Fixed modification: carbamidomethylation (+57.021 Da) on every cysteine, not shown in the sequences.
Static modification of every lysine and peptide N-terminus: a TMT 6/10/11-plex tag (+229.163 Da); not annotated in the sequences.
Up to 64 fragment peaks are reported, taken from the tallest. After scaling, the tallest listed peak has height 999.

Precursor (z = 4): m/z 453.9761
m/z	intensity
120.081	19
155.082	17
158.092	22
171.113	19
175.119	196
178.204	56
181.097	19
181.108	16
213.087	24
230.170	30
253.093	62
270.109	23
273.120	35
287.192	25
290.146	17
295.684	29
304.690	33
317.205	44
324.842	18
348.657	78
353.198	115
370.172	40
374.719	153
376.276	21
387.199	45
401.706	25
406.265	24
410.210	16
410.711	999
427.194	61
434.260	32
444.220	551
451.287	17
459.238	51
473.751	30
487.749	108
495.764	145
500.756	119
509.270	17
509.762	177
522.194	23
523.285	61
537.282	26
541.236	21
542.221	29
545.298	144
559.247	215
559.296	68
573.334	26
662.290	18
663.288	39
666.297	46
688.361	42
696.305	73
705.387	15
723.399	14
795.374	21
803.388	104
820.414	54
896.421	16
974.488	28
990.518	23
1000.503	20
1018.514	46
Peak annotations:
175.119: y1 +R
290.146: y2 +D
387.199: y3 +P
444.220: y4 +G
559.247: y5 +D
696.305: y6 +H
348.657: y6^2+
795.374: y7 +V
896.421: y8 +T
370.172: y10^3+ +DP
287.192: b1 +G
434.260: b2 +F
295.684: b3^2+ +R
705.387: b4 +D
353.198: b4^2+
820.414: b5 +D
410.711: b5^2+
459.238: b6^2+ +P
1018.514: b7 +T
509.762: b7^2+
559.296: b8^2+ +V
158.092: y1-NH3
273.120: y2-NH3
427.194: y4-NH3
541.236: y5-H2O
542.221: y5-NH3
573.334: b3-NH3
688.361: b4-NH3
803.388: b5-NH3
401.706: b5-H2O^2+
1000.503: b7-H2O
500.756: b7-H2O^2+
406.265: a2
990.518: a7
155.082: int. GP
213.087: int. DP
253.093: int. HD
270.109: int. DGP
120.081: immonium F
230.170: cleaved tag
Leading candidate: GFRDDPTVHDGPDR - 0.99
Precursor error: -0.0 ppm
Matched intensity: 76%
Protein: Inositol hexakisphosphate kinase 1 (Ip6k1, Q6PD10)
Organism: Mus musculus
Order not shown by the fragments: none

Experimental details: Sample: Mus musculus. Conditions of this sample: run type: fraction series; material: liver; genotype: Hlcs floxed; time: 24 h fasted; tmt mix: eGFP-injected control and iCre-injected Hlcs liver knockout; fraction: 8. Digested with trypsin. Mass spectrometer: Orbitrap Fusion Lumos. Fragmentation method: HCD.